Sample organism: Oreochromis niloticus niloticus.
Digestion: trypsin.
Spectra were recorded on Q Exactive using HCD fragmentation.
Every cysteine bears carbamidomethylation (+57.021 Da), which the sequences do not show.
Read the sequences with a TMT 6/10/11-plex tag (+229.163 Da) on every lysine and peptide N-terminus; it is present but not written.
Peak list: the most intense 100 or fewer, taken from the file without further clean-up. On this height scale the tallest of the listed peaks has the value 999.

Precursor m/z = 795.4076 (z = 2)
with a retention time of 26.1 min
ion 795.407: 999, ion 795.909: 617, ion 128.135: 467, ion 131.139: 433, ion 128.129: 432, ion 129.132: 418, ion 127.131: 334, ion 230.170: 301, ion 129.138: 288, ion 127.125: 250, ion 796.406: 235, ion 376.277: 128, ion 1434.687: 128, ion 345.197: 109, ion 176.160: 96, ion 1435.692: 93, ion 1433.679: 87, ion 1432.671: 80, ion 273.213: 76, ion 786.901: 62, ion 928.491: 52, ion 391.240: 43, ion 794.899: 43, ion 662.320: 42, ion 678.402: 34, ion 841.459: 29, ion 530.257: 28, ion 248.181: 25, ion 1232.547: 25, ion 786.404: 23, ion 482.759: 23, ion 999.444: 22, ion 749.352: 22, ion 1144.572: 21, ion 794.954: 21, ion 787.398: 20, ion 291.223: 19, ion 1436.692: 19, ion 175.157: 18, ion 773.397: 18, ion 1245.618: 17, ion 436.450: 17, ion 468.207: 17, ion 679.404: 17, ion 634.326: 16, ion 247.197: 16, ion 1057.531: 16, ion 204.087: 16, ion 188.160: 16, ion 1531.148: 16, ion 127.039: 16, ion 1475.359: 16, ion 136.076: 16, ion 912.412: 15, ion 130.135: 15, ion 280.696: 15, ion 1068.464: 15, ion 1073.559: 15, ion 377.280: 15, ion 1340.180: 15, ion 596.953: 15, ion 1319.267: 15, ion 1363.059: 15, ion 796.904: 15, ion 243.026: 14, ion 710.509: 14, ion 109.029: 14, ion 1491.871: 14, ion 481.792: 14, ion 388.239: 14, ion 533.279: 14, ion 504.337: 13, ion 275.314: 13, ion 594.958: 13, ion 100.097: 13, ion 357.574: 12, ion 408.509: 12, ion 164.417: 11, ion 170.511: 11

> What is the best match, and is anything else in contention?
DTSESYSSQK (prob. 99%)

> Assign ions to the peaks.
127.125: tag reporter; 127.131: tag reporter; 128.129: tag reporter; 128.135: tag reporter; 129.132: tag reporter; 129.138: tag reporter; 130.135: tag reporter; 131.139: tag reporter; 136.076: Y immonium; 230.170: tag ion; 345.197: b1; 376.277: y1; 377.280: y1 iso1; 504.337: y2; 533.279: b3; 634.326: a4; 662.320: b4; 678.402: y4; 679.404: y4 iso1; 749.352: b5; 786.404: p-H2O^2; 786.901: p-NH3^2; 787.398: p-NH3^2 iso1; 795.407: p^2; 795.909: p^2 iso1; 796.406: p^2 iso2; 796.904: p^2 iso3; 841.459: y5; 912.412: b6; 928.491: y6; 999.444: b7; 1057.531: y7; 1068.464: b8-H2O; 1144.572: y8; 1245.618: y9